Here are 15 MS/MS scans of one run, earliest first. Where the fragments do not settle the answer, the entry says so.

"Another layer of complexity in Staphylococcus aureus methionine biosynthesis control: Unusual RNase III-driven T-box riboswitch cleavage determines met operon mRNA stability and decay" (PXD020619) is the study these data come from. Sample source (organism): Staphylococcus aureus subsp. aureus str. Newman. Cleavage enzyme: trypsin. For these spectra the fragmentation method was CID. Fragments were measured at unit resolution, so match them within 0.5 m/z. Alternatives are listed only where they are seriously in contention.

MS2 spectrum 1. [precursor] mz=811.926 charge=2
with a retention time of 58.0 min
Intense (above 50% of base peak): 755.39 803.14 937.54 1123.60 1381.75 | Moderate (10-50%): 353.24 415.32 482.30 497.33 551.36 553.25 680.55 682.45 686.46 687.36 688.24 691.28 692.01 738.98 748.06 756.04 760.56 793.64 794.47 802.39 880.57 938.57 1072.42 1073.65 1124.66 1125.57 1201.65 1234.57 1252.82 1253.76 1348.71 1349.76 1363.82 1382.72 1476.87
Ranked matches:
1. IKEQ(+0.98)WGSLEEFKK | 98%
Elemental formula: C75H115N17O23 | Theoretical neutral mass: 1621.8352 Da | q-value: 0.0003 | Protein match: Superoxide dismutase [Mn/Fe] 1 (sodA, P0A0J1) | Position in protein: 102-114 | Organism: Staphylococcus aureus
Fragment annotation: 353.24 = b3-H2O, 482.30 = b4-H2O, 551.36 = y4, 680.55 = y5, 686.46 = b5, 691.28 = y11(2+), 738.98 = b12(2+), 755.39 = y12(2+), 793.64 = y6, 794.47 = y6 13C, 803.14 = prec-H2O(2+), 880.57 = y7, 937.54 = y8, 938.57 = y8 13C, 1123.60 = y9, 1124.66 = y9 13C, 1201.65 = b10, 1252.82 = y10, 1253.76 = y10 13C, 1348.71 = b11, 1349.76 = b11 13C, 1381.75 = y11, 1382.72 = y11 13C, 1476.87 = b12

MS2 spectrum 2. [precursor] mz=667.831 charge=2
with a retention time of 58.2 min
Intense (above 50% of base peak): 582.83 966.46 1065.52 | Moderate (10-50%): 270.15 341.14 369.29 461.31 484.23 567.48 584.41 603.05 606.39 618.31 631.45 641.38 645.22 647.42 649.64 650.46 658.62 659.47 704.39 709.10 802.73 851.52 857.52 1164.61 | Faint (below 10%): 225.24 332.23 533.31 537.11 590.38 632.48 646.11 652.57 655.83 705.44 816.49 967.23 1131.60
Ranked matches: none found

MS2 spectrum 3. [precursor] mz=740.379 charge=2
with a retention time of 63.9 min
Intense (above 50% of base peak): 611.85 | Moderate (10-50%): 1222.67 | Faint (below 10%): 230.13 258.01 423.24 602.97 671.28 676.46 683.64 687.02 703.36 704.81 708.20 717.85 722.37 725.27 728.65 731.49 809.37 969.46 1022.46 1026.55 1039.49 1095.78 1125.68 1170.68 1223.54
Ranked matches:
1. (+57.02)-AEPVGC(+57.02)TATILYK | 55%
2. AE(+57.02)PVGC(+57.02)TATILYK | 15%
Localization is not certain.
Fragment annotation for the leading candidate: 230.13 = a2, 258.01 = b2, 423.24 = y3, 611.85 = y11(2+), 671.28 = b6, 731.49 = prec-H2O(2+), 809.37 = y7, 1026.55 = y9, 1222.67 = y11, 1223.54 = y11 13C

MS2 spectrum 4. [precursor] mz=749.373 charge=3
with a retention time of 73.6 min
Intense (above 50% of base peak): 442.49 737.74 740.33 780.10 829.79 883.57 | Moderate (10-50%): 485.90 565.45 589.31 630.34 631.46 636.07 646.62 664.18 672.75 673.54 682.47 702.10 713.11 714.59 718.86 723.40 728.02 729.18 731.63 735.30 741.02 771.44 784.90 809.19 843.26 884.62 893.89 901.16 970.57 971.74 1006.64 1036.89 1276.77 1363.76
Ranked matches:
1. VFNREEGDDTLSPGVN(+0.98)QLVR | 50%
2. VFNREEGDDTLSPGVNQ(+0.98)LVR | 30%
Localization is not certain.
Protein match: DNA-directed RNA polymerase subunit beta (rpoB, A6QEJ4) | Position in protein: 891-910 | Organism: Staphylococcus aureus
Fragment annotation for the leading candidate: 442.49 = y8(2+), 485.90 = y9(2+), 630.34 = y5, 682.47 = b12(2+), 809.19 = b15(2+), 883.57 = y8, 884.62 = y8 13C, 970.57 = y9, 971.74 = y9 13C, 1036.89 = b19(2+), 1363.76 = b12

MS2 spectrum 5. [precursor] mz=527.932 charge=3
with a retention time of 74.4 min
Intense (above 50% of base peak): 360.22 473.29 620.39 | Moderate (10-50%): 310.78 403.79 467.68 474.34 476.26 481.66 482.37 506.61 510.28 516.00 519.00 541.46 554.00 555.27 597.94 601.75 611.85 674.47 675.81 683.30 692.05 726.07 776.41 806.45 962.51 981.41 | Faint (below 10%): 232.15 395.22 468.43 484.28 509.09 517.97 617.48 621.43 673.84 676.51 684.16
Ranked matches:
1. AKFEN(+0.98)GQWFIQGR | 85%
2. AKFENGQ(+0.98)WFIQGR | 10%
Localization is not certain.
Elemental formula: C73H104N20O20 | Theoretical neutral mass: 1580.7736 Da | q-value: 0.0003 | Protein match: D-alanine--D-alanyl carrier protein ligase (dltA, A6QFE3) | Position in protein: 367-379 | Organism: Staphylococcus aureus
Fragment annotation for the leading candidate: 232.15 = y2, 310.78 = y5(2+), 360.22 = y3, 403.79 = y6(2+), 467.68 = y7(2+), 473.29 = y4, 474.34 = y4 13C, 476.26 = b4, 481.66 = b8(2+), 554.00 = y9(2+), 555.27 = b9(2+), 611.85 = b10(2+), 620.39 = y5, 621.43 = y5 13C, 675.81 = b11(2+), 692.05 = y11(2+), 776.41 = b7, 806.45 = y6, 962.51 = b8

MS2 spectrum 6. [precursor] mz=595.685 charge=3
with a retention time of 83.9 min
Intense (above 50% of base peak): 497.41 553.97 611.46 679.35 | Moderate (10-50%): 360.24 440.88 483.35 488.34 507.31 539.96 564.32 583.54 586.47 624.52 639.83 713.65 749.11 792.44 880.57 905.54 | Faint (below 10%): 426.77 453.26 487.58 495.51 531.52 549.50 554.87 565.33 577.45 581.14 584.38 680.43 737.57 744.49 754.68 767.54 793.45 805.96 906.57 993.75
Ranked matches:
1. (+57.02)-AKKPTALIILDGFANR | 35%
2. AKK(+57.02)PTALIILDGFANR | 30%
3. AK(+57.02)KPTALIILDGFANR | 10%
Localization is not certain.
Fragment annotation for the leading candidate: 360.24 = y3, 440.88 = b8(2+), 453.26 = y8(2+), 488.34 = b9-H2O(2+), 497.41 = b9(2+), 507.31 = y4, 553.97 = b10(2+), 564.32 = y5, 583.54 = b5, 611.46 = b11(2+), 639.83 = b12(2+), 679.35 = y6, 680.43 = y6 13C, 713.65 = b13(2+), 749.11 = b14(2+), 767.54 = b7, 792.44 = y7, 793.45 = y7 13C, 805.96 = b15(2+), 880.57 = b8, 905.54 = y8, 906.57 = y8 13C, 993.75 = b9

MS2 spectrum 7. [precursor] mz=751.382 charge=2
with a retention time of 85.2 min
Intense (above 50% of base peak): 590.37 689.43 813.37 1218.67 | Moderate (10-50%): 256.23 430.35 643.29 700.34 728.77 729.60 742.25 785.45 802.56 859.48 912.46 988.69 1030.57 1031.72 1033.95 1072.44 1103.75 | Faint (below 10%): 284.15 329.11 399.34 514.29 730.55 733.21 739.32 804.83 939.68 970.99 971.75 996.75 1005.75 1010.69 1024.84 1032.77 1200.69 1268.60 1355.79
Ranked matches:
1. (+57.02)-IIDDEGIVC(+57.02)PVSK | 75%
Fragment annotation: 256.23 = a2, 284.15 = b2, 399.34 = b3, 430.35 = y4, 514.29 = b4, 590.37 = y5, 643.29 = b5, 689.43 = y6, 700.34 = b6, 742.25 = prec-H2O(2+), 785.45 = y7-NH3 or a7, 802.56 = y7, 813.37 = b7, 859.48 = y8, 912.46 = b8, 988.69 = y9, 1072.44 = b9, 1103.75 = y10, 1200.69 = y11-H2O, 1218.67 = y11, 1268.60 = b11, 1355.79 = b12

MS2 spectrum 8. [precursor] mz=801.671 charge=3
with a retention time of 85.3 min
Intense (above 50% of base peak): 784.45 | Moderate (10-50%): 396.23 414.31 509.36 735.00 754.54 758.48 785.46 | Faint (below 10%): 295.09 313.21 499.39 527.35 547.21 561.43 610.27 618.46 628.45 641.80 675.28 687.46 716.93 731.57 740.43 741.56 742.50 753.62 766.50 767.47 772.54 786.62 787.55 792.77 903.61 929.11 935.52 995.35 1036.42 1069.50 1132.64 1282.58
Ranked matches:
1. (+26.02)-IGETHEGASQMDWMEQEQDR | 35%
Fragment annotation: 547.21 = y4, 561.43 = y8(2+), 641.80 = b12(2+), 675.28 = y5, 735.00 = b13(2+), 929.11 = b16(2+), 935.52 = y7, 1036.42 = b10, 1132.64 = y19(2+), 1282.58 = b12

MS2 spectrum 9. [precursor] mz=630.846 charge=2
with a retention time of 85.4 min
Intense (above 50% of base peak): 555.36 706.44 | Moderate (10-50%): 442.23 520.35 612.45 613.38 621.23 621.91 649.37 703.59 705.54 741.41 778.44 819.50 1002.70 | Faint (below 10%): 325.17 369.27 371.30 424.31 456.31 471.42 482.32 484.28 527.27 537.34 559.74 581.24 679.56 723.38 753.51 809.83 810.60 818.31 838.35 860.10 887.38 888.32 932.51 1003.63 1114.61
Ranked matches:
1. AAADLLGQ(+0.98)PLYK | 99%
Elemental formula: C58H93N13O18 | Theoretical neutral mass: 1259.6762 Da | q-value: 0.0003 | Protein match: Enolase (eno, A6QF85) | Position in protein: 123-134 | Organism: Staphylococcus aureus
Fragment annotation: 424.31 = b5-H2O, 442.23 = b5, 520.35 = y4, 537.34 = b6-H2O, 555.36 = b6, 559.74 = y10(2+), 612.45 = b7, 621.91 = prec-H2O(2+), 649.37 = y5, 706.44 = y6, 723.38 = b8-H2O, 741.41 = b8, 819.50 = y7, 838.35 = b9, 932.51 = y8, 1114.61 = b11

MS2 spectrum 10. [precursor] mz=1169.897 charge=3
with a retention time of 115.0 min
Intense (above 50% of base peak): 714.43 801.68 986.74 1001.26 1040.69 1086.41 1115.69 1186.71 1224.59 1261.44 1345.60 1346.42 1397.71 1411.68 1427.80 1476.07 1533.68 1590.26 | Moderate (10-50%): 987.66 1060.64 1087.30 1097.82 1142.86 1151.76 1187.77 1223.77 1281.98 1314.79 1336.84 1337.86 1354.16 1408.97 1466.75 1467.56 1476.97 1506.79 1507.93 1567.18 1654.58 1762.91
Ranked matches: unknown

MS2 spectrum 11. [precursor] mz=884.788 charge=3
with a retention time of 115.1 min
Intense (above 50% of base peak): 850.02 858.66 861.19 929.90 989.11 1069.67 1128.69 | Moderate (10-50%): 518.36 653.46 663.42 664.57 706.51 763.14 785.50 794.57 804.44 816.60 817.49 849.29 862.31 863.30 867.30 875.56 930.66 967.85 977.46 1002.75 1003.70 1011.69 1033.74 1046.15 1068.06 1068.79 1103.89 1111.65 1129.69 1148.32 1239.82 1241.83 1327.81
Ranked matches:
1. (+57.02)-DGKPVVTPSQDMVLGNYYLTLER | 25%
2. DGK(+57.02)PVVTPSQDMVLGNYYLTLER | 10%
Localization is not certain.
Fragment annotation for the leading candidate: 518.36 = y4, 653.46 = b6, 706.51 = b13(2+), 763.14 = b14(2+), 794.57 = y6, 929.90 = b17(2+), 1011.69 = b18(2+), 1068.06 = b19(2+), 1128.69 = y9, 1129.69 = y9 13C, 1148.32 = y20(2+), 1239.82 = b22(2+), 1241.83 = y10

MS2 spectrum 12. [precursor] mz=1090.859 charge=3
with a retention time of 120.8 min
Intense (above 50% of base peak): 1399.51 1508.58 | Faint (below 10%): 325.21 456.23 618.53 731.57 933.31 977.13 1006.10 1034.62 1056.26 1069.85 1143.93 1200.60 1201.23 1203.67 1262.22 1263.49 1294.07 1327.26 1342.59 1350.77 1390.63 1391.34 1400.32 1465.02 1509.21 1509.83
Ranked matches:
1. (+57.02)-VVSMPNWNAFEQQSEEYKESVIPSSVTK | 35%
Fragment annotation: 325.21 = b3-H2O, 456.23 = b4-H2O, 618.53 = y6, 731.57 = y7, 933.31 = y24(3+), 977.13 = y25(3+), 1006.10 = y26(3+), 1143.93 = y20(2+), 1200.60 = y21(2+), 1203.67 = b10, 1399.51 = y24(2+), 1465.02 = y25(2+), 1508.58 = y26(2+)

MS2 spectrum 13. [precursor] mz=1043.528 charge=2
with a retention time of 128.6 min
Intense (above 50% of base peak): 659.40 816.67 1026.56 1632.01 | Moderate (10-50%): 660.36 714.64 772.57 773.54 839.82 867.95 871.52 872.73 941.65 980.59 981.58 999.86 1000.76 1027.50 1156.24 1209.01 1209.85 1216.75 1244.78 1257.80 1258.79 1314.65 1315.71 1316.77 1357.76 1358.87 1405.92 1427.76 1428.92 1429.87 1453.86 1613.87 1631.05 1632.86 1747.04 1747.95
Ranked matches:
1. (+57.02)-GLLDPEFEEQVIGQAEVR | 30%
Fragment annotation: 659.40 = y6, 660.36 = y6 13C, 772.57 = y7, 871.52 = y8, 981.58 = y9-H2O, 1257.80 = y11, 1258.79 = y11 13C, 1314.65 = b11, 1427.76 = b12, 1613.87 = y14-NH3

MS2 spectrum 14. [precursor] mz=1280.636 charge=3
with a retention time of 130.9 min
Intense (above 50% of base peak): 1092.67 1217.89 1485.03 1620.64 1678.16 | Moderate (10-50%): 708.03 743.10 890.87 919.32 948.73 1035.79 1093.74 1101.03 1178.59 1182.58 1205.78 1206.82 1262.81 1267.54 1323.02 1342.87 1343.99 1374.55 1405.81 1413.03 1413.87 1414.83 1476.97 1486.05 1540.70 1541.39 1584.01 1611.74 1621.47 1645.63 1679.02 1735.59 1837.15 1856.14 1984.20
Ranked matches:
1. KLQDDC(+57.02)PSAYQVAYSEFGPVVAAHLGSGGLGLGYVGR as its M+1 isotope | 30%
Fragment annotation: 743.10 = y16(2+), 890.87 = y19(2+), 919.32 = y20(2+), 948.73 = y10, 1035.79 = y11, 1092.67 = y12, 1093.74 = y12 13C, 1101.03 = y23(2+), 1178.59 = b10, 1182.58 = y24(2+), 1205.78 = y13, 1206.82 = y13 13C, 1217.89 = y25(2+), 1267.54 = y26(2+), 1342.87 = y14, 1343.99 = y14 13C, 1374.55 = b25(2+), 1405.81 = b12, 1413.03 = y28(2+), 1413.87 = y15, 1414.83 = y15 13C, 1485.03 = y16, 1486.05 = y16 13C, 1540.70 = y31(2+), 1584.01 = y17, 1620.64 = y32(2+), 1678.16 = y33(2+), 1735.59 = y34(2+), 1837.15 = y20, 1856.14 = y36(2+), 1984.20 = y21

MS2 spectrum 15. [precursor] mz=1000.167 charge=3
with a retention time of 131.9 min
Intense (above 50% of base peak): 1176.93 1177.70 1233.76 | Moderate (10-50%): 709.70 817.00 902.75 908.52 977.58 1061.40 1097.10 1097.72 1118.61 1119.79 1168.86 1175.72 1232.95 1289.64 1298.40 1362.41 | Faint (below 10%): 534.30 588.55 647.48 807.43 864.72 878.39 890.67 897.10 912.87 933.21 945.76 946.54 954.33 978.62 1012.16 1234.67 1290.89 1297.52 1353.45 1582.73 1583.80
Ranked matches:
1. YLQEIC(+57.02)AVDQDFVKNPDVTVE(+57.02)AFLK | 50%
2. YLQEIC(+57.02)AVDQDFVKNPDVTVEAFLK(+57.02) | 10%
3. YLQEIC(+57.02)AVDQDFVKNPD(+57.02)VTVEAFLK | 5%
Localization is not certain.
Fragment annotation for the leading candidate: 534.30 = b4, 588.55 = y10(2+), 709.70 = y12(2+), 807.43 = b6, 864.72 = y7, 878.39 = b7, 908.52 = y23(3+), 912.87 = b15(2+), 954.33 = y16(2+), 977.58 = b8, 978.62 = b8 13C, 1061.40 = y18(2+), 1118.61 = b19(2+), 1175.72 = y10, 1176.93 = y20(2+), 1232.95 = y21(2+), 1289.64 = y11, 1297.52 = y22(2+)